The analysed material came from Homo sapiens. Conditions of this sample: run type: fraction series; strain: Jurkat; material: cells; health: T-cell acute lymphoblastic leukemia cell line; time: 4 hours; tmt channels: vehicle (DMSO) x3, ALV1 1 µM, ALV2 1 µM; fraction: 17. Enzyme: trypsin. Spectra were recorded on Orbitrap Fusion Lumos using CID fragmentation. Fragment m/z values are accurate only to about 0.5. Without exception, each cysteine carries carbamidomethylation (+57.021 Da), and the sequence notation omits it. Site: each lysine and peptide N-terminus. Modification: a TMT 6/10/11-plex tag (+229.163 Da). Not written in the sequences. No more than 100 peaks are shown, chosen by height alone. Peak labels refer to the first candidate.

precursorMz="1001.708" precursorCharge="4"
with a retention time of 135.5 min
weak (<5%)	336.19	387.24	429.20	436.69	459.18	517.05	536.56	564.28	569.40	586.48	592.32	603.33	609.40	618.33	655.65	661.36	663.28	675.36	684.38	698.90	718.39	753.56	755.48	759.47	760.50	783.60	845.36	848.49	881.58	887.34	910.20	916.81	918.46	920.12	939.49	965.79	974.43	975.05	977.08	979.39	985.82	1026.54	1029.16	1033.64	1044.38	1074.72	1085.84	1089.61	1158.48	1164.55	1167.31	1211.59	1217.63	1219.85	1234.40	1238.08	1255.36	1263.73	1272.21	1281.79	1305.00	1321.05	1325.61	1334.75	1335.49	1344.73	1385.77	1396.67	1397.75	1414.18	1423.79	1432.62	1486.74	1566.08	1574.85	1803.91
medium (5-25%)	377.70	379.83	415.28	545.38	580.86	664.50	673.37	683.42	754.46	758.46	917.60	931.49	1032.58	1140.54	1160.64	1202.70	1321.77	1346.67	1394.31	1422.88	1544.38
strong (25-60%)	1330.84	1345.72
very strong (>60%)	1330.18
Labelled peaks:
758.46 y6
379.83 y6++
939.49 y7
1026.54 y8
1140.54 y9
1211.59 y10
1325.61 y11
1396.67 y12
920.12 y17++
1029.16 y19++
1167.31 y21++
1202.70 y22++
1330.18 y25++
1394.31 y26++
1422.88 y27++
1486.74 y29++
1544.38 y30++
415.28 b2
569.40 b4
683.42 b5
754.46 b6
917.60 b7
1032.58 b8
1089.61 b9
545.38 b9++
1160.64 b10
580.86 b10++
1217.63 b11
1345.72 b12
1074.72 b20-H2O++
1574.85 b31-H3PO4++
387.24 a2
684.38 b5 isotope
755.48 b6 isotope
759.47 y6 isotope
918.46 b7 isotope
1033.64 b8 isotope
1346.67 b12 isotope
Assignment: GQPGNAYDGAGQPSAAYLSMSQGAVANANST(ph)PPPYER (leaning); GQPGNAYDGAGQPSAAYLSMSQGAVANANS(ph)TPPPYER (doubtful)
These differ only in where the modification sits.
Protein: RNA-binding protein 14 (RBM14, Q96PK6)
Residues: 542-578
Organism: Homo sapiens
Observed mass: 4002.803 Da